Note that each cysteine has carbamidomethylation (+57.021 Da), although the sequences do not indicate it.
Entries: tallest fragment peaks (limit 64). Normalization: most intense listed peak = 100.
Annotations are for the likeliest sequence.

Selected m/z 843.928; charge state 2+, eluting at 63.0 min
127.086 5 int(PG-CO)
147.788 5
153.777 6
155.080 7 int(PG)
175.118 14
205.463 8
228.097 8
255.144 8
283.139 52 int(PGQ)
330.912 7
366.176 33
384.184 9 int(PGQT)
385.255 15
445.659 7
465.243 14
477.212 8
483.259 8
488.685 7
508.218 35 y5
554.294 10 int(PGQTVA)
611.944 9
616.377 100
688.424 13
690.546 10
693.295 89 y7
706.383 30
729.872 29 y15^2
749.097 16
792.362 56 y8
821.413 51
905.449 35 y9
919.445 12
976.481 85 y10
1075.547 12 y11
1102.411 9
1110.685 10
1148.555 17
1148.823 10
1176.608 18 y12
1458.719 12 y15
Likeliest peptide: VEPGQTVALVGQSGCGK
Certainty: 99%
Modified residues: only the fixed ones; Elemental formula: C70H119N21O25S; Backbone bonds with an ion: 8 of 16; Measured neutral mass: 1685.841 Da; Order taken from the database: V1-E2, P3-Q5, G11-Q12, S13-K17

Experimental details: The sample comes from Mytilus edulis. Conditions of this sample: material: digestive gland mitochondria; extract: phosphoprotein enrichment; treatment: normoxic control. Digestion enzyme: trypsin. MS/MS acquired on Q Exactive.